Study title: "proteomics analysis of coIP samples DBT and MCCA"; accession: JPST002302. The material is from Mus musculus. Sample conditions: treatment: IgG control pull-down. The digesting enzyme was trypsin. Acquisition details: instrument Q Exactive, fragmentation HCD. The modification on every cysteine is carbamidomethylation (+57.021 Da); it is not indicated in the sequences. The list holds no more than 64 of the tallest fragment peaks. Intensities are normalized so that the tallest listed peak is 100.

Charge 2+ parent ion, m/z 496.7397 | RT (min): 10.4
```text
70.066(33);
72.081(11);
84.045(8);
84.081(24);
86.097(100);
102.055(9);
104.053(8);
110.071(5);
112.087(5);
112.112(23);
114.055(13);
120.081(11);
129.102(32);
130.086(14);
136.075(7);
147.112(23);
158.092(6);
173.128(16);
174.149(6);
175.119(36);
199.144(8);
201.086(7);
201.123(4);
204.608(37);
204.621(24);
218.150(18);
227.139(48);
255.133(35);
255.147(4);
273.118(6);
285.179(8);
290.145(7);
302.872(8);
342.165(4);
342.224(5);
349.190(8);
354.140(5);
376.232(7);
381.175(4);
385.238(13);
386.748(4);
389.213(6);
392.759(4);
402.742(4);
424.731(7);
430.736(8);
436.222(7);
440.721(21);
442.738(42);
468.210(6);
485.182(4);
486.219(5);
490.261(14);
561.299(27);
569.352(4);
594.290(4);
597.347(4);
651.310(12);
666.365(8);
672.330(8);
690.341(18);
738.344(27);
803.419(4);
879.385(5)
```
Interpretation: (+26.02)-LDSGSASMAK (more likely than not, 80%)
Fragment annotation: 84.081 [imm. K-NH3]; 86.097 [imm. L/I]; 104.053 [imm. M]; 112.112 [a1]; 129.102 [y1-H2O]; 130.086 [y1-NH3]; 147.112 [y1]; 201.123 [y2-NH3]; 218.150 [y2]; 227.139 [a2]; 255.133 [b2]; 342.165 [b3]; 349.190 [y3]; 381.175 [b4-H2O]; 436.222 [y4]; 468.210 [b5-H2O]; 486.219 [b5]; 594.290 [y6]; 651.310 [y7]; 738.344 [y8]